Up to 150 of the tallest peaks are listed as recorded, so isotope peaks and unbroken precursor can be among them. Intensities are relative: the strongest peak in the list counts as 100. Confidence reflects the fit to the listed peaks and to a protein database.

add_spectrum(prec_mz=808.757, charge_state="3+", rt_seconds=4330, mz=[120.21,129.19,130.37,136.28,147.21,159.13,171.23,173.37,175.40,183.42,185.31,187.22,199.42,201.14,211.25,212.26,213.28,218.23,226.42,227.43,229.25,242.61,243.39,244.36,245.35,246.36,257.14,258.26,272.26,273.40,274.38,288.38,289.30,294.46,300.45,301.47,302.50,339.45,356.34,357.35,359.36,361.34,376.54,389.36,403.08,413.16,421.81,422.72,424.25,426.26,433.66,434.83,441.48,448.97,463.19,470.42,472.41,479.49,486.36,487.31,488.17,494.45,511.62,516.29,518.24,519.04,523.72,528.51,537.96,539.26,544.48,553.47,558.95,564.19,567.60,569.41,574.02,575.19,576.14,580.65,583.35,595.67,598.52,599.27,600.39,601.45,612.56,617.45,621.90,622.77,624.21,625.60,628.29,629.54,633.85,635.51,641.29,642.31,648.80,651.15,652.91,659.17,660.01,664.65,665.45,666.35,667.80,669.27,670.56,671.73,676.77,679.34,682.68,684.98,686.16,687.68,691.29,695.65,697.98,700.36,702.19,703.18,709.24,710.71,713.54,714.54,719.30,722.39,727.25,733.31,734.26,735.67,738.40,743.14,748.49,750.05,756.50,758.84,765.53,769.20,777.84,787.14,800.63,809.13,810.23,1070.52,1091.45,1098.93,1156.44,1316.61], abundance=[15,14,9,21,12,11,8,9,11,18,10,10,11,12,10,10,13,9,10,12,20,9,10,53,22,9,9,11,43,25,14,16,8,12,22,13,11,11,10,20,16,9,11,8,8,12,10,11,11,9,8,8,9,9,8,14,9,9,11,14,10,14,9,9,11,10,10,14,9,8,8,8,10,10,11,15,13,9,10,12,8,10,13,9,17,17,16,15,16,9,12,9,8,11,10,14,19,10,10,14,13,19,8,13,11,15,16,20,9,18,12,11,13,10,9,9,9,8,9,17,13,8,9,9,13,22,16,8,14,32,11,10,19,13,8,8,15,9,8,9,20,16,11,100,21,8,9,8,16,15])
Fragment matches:
- 147.21: y1 +K
- 244.36: y2 +P
- 359.36: y3 +D
- 487.31: y4 +Q
- 600.39: y5 +L
- 357.35: y6++ +L
- 635.51: y11++
- 684.98: y12++ +V
- 659.17: y18+++
- 171.23: b2 +IG
- 612.56: b12-H2O++
- 258.26: a3
- 713.54: y6 or y13++
- 136.28: imm(Y)
Best candidate: IGDYVQQHGGVSLVEQLLQDPK picked at isotope +1 (prob. 75%)

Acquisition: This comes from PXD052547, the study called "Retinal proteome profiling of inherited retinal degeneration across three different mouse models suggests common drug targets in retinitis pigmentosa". Organism of origin: Mus musculus. Conditions of this sample: material: retina; genotype: RhoP23H/WT heterozygous; health: retinitis pigmentosa model (autosomal dominant). Cleaved with trypsin. MS instrument: Orbitrap Fusion Lumos | fragmentation: HCD. Fragment masses are of low resolution, good to about 0.5 m/z.